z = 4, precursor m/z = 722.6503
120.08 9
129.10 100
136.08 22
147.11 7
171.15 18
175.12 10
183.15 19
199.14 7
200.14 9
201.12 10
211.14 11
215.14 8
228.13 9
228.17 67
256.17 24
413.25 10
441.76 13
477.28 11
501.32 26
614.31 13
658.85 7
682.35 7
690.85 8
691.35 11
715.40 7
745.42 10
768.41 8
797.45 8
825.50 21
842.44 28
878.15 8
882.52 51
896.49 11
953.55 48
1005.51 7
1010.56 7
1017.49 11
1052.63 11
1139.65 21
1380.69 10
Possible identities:
#1 [+57.0215]-VVISRPTGPSGQGNLDISVAGPNIPTKR (30%)
Observed mass: 2886.572 Da
Annotated peaks:
mz,ion
129.10,a1
175.12,y1
183.15,IP-CO internal
200.14,NL-CO internal
201.12,IS internal
211.14,IP internal
228.13,NL internal
228.17,a2
256.17,b2
413.25,y7++
441.76,y8++
477.28,y9++
501.32,y4
825.50,y7
878.15,y26+++
882.52,y8
953.55,y9
1052.63,y10
1139.65,y11

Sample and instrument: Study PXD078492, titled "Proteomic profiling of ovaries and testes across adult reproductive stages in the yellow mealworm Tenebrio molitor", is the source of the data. The sample derives from Tenebrio molitor. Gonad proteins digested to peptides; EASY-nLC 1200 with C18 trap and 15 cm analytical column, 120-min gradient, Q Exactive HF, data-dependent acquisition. Conditions of this sample: material: ovary; time: 1 days post-eclosion. The sample was digested using trypsin. Instrument and fragmentation method: Q Exactive HF, HCD.